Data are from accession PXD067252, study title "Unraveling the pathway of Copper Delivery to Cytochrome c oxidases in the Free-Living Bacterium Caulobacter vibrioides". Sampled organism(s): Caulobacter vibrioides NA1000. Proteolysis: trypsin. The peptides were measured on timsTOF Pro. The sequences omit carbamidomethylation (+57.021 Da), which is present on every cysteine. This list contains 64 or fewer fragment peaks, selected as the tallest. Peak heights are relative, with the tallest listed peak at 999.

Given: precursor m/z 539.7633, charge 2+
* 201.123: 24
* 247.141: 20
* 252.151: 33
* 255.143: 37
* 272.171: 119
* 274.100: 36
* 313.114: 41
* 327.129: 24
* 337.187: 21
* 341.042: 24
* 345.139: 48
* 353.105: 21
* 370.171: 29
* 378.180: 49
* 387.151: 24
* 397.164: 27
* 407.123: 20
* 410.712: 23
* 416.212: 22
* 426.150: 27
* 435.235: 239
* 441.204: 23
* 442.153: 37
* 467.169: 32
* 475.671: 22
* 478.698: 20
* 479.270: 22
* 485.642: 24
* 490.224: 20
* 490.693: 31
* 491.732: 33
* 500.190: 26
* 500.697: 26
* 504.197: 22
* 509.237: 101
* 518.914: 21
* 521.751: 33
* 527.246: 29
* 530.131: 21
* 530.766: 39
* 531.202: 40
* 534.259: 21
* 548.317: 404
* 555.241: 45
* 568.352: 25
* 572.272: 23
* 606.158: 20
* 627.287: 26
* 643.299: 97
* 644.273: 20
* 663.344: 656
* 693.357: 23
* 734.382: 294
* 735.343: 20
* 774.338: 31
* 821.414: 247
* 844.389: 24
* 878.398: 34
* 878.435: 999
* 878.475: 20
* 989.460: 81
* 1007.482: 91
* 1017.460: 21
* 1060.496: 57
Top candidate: AEGSADIYPR (confidence 0.99)
Modifications: none
Formula: C46H71N13O17
Calculated mass: 1077.5091 Da
Error: +2.7 ppm
Matched intensity: 68%
From protein: 3'(2'),5'-bisphosphate nucleotidase CysQ (cysQ, A0A0H3CCK9)
Location: 204-213
Organism: Caulobacter vibrioides
Precursor neutral mass: 1077.512 Da
Specificity: one end was not made by the enzyme
Residues whose order the peaks leave open: P9-R10
Annotated peaks: 272.171 y2 | 435.235 y3 | 548.317 y4 | 663.344 y5 | 734.382 y6 | 821.414 y7 | 878.435 y8 | 1007.482 y9 | 345.139 b4 | 531.202 b6 | 255.143 y2-NH3 | 989.460 y9-H2O | 327.129 b4-H2O